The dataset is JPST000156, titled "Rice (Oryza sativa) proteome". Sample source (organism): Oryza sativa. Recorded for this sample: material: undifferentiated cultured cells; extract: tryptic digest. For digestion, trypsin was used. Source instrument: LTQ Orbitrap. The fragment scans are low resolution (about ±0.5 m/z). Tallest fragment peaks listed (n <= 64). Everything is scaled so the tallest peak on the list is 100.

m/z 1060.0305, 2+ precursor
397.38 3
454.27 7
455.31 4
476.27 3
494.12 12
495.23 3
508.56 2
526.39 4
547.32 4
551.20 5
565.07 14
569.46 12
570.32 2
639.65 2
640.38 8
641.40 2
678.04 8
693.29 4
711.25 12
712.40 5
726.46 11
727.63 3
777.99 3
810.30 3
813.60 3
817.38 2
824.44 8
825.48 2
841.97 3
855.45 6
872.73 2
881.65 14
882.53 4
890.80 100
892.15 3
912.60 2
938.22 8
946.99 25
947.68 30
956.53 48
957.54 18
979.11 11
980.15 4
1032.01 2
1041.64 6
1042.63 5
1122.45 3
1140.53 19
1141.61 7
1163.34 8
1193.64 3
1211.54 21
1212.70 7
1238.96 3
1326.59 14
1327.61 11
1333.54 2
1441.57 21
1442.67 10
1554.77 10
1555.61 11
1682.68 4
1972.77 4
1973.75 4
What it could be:
1) [Gln->pyro-Glu]-QDLPGALDDAAITESLELHK, probability 0.99
Modified residues: cyclisation to pyroglutamate on the N-terminus; Theoretical neutral mass: 2118.0481 Da; Precursor mass error: -0.8 ppm; Bonds covered: 15 of 19; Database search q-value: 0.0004; Order taken from the database: Q1-D2, A11-I12, S15-L16, L18-H19
Interpreted peaks: 397.38 is y3, 526.39 is y4, 726.46 is y6, 855.45 is y7, 956.53 is y8, 1140.53 is y10, 1211.54 is y11, 1326.59 is y12, 1441.57 is y13, 1554.77 is y14, 777.99 is y14^2, 813.60 is y15^2, 1682.68 is y16, 841.97 is y16^2, 890.80 is y17^2, 946.99 is y18^2, 494.12 is b5, 565.07 is b6, 678.04 is b7, 979.11 is b10, 1163.34 is b12, 1972.77 is b19, 1122.45 is y10-H2O, 1193.64 is y11-H2O, 476.27 is b5-H2O, 547.32 is b6-H2O, 495.23 is b5 M+1, 727.63 is y6 M+1, 957.54 is y8 M+1, 980.15 is b10 M+1, 1141.61 is y10 M+1, 1212.70 is y11 M+1, 1327.61 is y12 M+1, 1442.67 is y13 M+1, 1555.61 is y14 M+1, 1973.75 is b19 M+1